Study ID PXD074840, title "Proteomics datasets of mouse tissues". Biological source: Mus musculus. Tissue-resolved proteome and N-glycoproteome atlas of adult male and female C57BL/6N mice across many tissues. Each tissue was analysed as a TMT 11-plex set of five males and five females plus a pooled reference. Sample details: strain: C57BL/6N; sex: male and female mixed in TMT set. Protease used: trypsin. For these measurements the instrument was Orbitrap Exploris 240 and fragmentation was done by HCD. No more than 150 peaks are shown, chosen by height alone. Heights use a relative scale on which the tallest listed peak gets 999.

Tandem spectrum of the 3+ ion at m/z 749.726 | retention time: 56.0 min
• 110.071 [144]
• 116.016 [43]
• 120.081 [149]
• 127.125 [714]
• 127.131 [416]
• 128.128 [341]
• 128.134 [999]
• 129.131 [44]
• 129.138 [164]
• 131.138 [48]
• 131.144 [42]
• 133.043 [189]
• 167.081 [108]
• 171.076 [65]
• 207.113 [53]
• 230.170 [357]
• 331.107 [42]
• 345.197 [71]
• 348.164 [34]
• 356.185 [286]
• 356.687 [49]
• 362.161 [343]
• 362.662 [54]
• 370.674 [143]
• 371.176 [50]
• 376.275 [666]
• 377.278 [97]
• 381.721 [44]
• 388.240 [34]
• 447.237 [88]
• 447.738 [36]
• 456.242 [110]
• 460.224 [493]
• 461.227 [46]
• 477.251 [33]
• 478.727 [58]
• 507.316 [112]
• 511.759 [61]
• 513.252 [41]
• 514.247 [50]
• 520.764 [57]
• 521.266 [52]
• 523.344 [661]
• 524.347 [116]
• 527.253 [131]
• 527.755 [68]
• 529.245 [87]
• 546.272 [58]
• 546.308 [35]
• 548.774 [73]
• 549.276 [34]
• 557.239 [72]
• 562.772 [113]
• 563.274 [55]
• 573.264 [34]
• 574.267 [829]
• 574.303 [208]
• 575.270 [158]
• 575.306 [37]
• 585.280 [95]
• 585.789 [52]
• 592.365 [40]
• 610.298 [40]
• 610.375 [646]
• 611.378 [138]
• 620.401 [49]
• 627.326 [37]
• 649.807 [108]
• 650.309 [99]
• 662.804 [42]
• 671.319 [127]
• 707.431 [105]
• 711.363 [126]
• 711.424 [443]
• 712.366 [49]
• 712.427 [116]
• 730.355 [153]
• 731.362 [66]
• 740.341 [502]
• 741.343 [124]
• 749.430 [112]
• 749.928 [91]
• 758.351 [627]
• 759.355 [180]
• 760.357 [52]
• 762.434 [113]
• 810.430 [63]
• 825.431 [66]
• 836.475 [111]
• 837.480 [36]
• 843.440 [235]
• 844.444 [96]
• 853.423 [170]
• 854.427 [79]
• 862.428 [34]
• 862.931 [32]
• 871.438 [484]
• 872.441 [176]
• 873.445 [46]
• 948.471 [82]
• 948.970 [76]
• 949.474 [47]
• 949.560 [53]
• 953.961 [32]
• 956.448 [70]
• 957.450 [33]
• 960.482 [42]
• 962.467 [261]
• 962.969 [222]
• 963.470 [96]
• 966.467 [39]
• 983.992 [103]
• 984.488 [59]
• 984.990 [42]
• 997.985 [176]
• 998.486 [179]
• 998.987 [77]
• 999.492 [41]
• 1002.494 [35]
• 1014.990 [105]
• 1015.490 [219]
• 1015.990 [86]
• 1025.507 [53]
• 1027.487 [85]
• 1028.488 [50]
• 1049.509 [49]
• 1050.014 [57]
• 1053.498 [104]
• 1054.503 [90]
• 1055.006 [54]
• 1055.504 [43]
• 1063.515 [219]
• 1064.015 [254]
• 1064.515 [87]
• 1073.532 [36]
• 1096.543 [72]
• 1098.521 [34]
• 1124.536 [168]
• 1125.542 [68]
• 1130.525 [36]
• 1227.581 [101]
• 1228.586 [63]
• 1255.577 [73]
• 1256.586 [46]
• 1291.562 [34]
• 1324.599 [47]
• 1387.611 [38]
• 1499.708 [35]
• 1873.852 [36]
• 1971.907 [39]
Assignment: [TMT6plex]-ASGEHVTEEEIESLMK[TMT6plex]
Match probability: 99%
Could also be: none
Chemical formula: C90[13C]8H161N21[15N]2O34S; Share of listed intensity explained: 30%; Bonds covered: 13 of 15; Protein match: Troponin C, skeletal muscle (Tnnc2, P20801); Position in protein: 122-137; Neutral mass: 2246.156 Da
Peak identities: 128.13 reporter ion | 127.13 reporter ion | 376.28 y1 | 127.13 reporter ion | 230.17 cleaved tag | 128.13 reporter ion | 356.19 b5^2 | 574.30 b4 | 129.14 reporter ion | 110.07 Imm-H | 711.36 b5 | 507.32 y2 | 836.48 y5 | 456.24 b7^2 | 649.81 b10^2 | 707.43 y4 | 650.31 b10^2 13C | 377.28 y1 13C | 585.28 b9^2 | 447.24 b7-18^2 | 810.43 b6 | 511.76 b8-18^2 | 520.76 b8^2 | 949.56 y6 | 521.27 b8^2 13C | 356.69 b5^2 13C | 620.40 y3 | 712.37 b5 13C | 131.14 reporter ion | 129.13 reporter ion | 131.14 reporter ion | 575.31 b4 13C | 447.74 b7-18^2 13C | 837.48 y5 13C | 546.31 a4 | 388.24 b2
Apparently also in the isolation window: [TMT6plex]-DDNPSLPPFERPEAEAMC[Carbamidomethyl]TSFK[TMT6plex] (4+, m/z 749.87): 460.22 b2 | 523.34 y2 | 574.27 b3 | 610.38 y3 | 671.32 b4 | 711.42 y4 | 758.35 b5 | 871.44 b6 | 1002.49 y6 | 1073.53 y7 | 1499.71 y11